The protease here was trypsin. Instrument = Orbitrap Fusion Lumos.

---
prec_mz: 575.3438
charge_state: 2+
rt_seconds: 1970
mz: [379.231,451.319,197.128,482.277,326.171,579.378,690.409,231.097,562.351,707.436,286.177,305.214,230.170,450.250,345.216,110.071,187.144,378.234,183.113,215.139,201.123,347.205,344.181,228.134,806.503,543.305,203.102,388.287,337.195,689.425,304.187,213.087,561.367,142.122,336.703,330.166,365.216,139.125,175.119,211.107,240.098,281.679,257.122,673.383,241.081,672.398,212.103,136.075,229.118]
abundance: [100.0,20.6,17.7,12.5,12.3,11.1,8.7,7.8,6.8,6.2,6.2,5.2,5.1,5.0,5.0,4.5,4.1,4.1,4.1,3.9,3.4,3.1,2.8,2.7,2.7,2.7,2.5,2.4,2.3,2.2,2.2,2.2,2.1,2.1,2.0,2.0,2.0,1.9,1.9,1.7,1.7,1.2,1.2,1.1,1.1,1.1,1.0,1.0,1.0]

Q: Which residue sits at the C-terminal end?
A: K, lysine.

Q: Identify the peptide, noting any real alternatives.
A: {"ITEVQQK(+304.21)": "99%"}

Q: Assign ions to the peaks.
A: 451.319: y1 | 579.378: y2 | 707.436: y3 | 806.503: y4 | 215.139: b2 | 344.181: b3 | 561.367: y2-H2O | 562.351: y2-NH3 | 689.425: y3-H2O | 690.409: y3-NH3 | 197.128: b2-H2O | 326.171: b3-H2O | 187.144: a2 | 330.166: TEV internal | 305.214: whole tag

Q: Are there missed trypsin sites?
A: No, none.

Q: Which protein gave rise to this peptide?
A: Exosome complex component RRP4 (Exosc2, Q8VBV3), residues 88 to 94.